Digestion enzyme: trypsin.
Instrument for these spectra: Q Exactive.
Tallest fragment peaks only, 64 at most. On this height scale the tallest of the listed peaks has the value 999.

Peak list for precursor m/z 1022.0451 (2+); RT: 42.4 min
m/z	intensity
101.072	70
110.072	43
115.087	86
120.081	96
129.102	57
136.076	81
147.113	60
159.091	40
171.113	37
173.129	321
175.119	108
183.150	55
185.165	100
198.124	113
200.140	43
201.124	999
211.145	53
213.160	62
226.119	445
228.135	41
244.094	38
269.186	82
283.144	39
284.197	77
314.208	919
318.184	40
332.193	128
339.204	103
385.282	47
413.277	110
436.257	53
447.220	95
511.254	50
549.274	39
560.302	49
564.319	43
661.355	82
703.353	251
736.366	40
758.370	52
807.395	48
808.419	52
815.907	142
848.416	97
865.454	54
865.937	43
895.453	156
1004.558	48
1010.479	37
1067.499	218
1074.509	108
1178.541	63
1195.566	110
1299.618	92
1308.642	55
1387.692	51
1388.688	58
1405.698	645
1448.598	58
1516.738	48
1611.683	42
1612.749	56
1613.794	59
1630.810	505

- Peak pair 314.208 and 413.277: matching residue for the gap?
  The distance between the peaks is 99.069, which fits the residue mass of valine (V), 99.068.

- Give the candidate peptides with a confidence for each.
  TVIVPQPLQGDSFTIDGQK [high, 99%]

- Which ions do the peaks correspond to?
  {"201.124": "b2", "314.208": "b3", "1405.698": "y13", "1630.810": "y15", "226.119": "int. PQ", "173.129": "a2", "703.353": "y13(2+)", "1067.499": "y10", "895.453": "y8", "815.907": "y15(2+)", "332.193": "y3", "198.124": "int. PQ-CO", "1195.566": "y11", "413.277": "b4", "339.204": "int. QPL", "185.165": "int. VI-CO", "120.081": "imm(F)", "447.220": "y4", "661.355": "y6", "101.072": "imm(Q)", "1178.541": "y11-NH3", "213.160": "int. VI", "147.113": "y1", "1613.794": "y15-NH3", "1388.688": "y13-H2O M+1", "129.102": "y1-H2O", "183.150": "int. PL-CO", "1308.642": "y12", "436.257": "int. PQPL", "211.145": "int. PL", "808.419": "y7", "758.370": "y14-H2O(2+)", "1387.692": "y13-H2O", "511.254": "int. PLQGD", "560.302": "y5", "1516.738": "y14-NH3", "807.395": "y15-NH3(2+)", "385.282": "a4", "1010.479": "y9"}

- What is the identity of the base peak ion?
  Ion b2 is the peak at m/z 201.124: the first 2 residues (TV), charge 1+.